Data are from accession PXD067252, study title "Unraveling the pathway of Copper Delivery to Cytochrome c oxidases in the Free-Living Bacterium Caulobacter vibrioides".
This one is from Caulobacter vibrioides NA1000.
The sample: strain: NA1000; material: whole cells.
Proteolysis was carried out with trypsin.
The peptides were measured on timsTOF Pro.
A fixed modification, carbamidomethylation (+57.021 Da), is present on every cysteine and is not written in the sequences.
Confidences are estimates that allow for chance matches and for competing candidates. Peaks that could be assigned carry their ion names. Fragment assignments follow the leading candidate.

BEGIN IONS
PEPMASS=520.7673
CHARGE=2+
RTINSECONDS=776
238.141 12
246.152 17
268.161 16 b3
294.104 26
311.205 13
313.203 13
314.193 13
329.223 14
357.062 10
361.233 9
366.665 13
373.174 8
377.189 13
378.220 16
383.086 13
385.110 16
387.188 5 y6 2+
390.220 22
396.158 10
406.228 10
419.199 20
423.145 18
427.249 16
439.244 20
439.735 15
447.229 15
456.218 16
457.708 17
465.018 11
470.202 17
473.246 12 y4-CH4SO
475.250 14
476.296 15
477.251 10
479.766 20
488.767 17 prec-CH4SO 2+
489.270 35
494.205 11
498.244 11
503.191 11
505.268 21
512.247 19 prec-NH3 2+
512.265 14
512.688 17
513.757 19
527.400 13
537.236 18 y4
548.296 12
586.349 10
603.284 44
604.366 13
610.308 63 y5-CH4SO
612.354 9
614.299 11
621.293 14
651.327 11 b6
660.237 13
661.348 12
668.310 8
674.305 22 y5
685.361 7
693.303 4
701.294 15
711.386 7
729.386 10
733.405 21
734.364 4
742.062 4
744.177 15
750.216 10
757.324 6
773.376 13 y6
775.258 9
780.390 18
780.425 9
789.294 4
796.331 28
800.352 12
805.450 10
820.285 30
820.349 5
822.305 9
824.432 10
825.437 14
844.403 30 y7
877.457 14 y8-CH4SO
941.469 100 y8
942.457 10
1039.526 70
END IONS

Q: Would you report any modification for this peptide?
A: Yes: oxidation on M6.

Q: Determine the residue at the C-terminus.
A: Arginine [R].

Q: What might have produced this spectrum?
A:
#1 VPAVHM(ox)NTR (99%)

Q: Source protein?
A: Oxygen-dependent coproporphyrinogen-III oxidase (hemF, B8GZX1), residues 118 to 126.

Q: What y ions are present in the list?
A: y4, y5, y6, y7 and y8.

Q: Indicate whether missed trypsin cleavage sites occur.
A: No, none.